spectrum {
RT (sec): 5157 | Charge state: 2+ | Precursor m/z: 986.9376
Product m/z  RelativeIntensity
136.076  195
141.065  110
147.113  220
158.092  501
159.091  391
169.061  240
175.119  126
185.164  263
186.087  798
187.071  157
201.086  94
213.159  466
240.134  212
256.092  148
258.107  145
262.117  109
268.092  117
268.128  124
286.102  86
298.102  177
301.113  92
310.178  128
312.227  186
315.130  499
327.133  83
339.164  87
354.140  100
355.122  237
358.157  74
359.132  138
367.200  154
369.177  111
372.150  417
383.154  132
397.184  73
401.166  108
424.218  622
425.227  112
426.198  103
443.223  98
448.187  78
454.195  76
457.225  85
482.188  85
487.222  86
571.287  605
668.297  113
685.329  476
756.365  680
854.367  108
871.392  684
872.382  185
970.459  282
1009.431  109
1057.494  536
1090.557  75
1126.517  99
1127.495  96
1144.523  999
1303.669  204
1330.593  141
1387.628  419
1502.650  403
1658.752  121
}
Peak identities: y_1 147.113, y_2 310.178, y_3 367.200, y_4 424.218, y_5 571.287, y_6 685.329, y_7 756.365, y_8 871.392, y_9 970.459, y_10 1057.494, y_11 1144.523, y_12 1330.593, y_13 1387.628, y_14 1502.650, y_16 1658.752, b_2 186.087, b_3 315.130, b_4 372.150, y_6-NH3 668.297, y_8-NH3 854.367, y_11-H2O 1126.517, y_11-NH3 1127.495, b_2-NH3 169.061, b_3-NH3 298.102, b_4-H2O 354.140, b_4-NH3 355.122, b_5-NH3 454.195, a_2 158.092, internal-EG 187.071, internal-AE 201.086, internal-AEG 258.107, internal-NF 262.117, internal-DAN 301.113, internal-DGW 359.132, internal-EGVD 401.166, imm(Y) 136.076, imm(W) 159.091
What it could be:
1. NAEGVDGWSSVDANFGGYK 0.99
Modifications: none
Formula: C86H121N23O31
Calculated monoisotopic mass: 1971.8599 Da
Measured neutral mass: 1971.861 Da
Residues the ladder does not order: N1-A2

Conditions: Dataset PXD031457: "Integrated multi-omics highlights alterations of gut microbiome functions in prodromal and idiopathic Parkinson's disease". Sample conditions: organism: human gut metagenome; material: feces. The peptides result from digestion with trypsin. For these measurements the instrument was Q Exactive HF.